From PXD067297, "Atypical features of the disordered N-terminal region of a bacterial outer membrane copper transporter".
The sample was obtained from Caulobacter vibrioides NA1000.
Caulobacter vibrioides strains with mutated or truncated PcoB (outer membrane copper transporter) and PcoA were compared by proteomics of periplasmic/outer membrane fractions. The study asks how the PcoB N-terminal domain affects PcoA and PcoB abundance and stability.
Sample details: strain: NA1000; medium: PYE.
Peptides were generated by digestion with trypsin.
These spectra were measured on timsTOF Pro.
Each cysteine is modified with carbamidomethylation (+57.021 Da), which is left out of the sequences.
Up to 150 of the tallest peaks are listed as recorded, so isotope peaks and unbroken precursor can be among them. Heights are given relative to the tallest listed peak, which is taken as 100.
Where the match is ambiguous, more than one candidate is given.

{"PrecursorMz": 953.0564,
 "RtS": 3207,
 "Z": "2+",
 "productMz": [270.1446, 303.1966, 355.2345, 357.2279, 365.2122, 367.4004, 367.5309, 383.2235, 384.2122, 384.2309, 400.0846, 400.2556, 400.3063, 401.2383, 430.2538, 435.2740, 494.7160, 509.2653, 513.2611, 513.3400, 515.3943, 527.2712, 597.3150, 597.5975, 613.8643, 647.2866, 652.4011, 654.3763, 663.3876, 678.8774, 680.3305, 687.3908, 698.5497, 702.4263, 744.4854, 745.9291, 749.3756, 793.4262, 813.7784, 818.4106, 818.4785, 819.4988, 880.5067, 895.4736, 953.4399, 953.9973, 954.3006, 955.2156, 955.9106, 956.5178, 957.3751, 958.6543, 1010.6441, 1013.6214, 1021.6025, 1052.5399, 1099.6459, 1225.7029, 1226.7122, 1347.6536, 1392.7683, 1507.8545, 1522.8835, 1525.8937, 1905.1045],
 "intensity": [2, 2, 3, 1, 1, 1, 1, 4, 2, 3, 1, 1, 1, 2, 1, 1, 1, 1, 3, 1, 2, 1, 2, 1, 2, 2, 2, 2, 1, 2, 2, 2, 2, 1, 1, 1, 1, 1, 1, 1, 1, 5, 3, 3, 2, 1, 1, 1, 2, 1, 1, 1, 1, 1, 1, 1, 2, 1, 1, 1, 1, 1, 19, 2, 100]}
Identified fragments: 303.1966 = y3 +GVK, 400.2556 = y4 +P, 513.3400 = y5 +L, 687.3908 = y7 +SS, 1225.7029 = y12, 1522.8835 = y15 +PTV, 818.4785 = y16^2 +L, 270.1446 = b3 +TPA, 383.2235 = b4 +L, 895.4736 = b9, 1392.7683 = b14, 654.3763 = y13-17^2, 365.2122 = b4-18, 355.2345 = a4, 1905.1045 = parent, 1226.7122 = y12 iso1
Interpretation: TPALPTVQSPLLSSLPGVK
Confidence: highly likely, 90%
Elemental formula: C87H149N21O26
Calculated monoisotopic mass: 1904.0983 Da
Share of listed intensity explained: 69%
Bonds covered: 8 of 18
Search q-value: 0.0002
Source protein: Purine nucleoside phosphorylase (CCNA_00523, A0A0H3C4W1)
Organism: Caulobacter vibrioides
Precursor neutral mass: 1904.098 Da